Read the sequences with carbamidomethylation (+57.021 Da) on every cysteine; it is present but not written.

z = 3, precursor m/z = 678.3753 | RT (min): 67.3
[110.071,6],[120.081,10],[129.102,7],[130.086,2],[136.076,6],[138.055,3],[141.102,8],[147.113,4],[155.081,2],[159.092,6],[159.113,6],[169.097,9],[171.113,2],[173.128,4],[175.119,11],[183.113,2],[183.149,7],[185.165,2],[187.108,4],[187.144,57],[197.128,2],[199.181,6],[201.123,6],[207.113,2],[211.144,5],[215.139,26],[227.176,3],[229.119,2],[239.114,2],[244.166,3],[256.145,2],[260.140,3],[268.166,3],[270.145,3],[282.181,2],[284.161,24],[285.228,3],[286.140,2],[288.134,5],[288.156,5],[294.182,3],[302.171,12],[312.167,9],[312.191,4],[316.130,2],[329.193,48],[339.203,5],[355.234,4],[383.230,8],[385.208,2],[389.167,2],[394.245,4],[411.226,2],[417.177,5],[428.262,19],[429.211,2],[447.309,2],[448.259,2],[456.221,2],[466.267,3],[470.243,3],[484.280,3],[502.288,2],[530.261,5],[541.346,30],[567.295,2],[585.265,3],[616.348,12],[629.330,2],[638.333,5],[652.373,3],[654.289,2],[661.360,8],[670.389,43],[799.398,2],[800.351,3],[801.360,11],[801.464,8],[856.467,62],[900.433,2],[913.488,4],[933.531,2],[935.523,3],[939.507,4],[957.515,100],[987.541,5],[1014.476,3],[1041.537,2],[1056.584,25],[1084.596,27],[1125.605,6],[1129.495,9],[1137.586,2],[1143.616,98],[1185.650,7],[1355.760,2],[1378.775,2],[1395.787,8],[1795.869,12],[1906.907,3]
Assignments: 147.113 is y1; 159.113 is y3(2+); 448.259 is y4; 616.348 is y6; 801.464 is y8; 987.541 is y9; 1084.596 is y10; 1185.650 is y11; 1395.787 is y13; 169.097 is b2; 282.181 is b3; 339.203 is b4; 470.243 is b5; 567.295 is b6; 638.333 is b7; 129.102 is y1-H2O; 130.086 is y1-NH3; 141.102 is a2; 159.092 is imm W
Top candidate: APIGMPAPLTPWGKPAMGLK (strong, 90%)
PTMs: none; Elemental formula: C95H153N23O22S2; Monoisotopic mass: 2032.1002 Da; Precursor mass error: +1.9 ppm; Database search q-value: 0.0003

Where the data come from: Protein digestion was performed with trypsin. Measured on Orbitrap Exploris 480.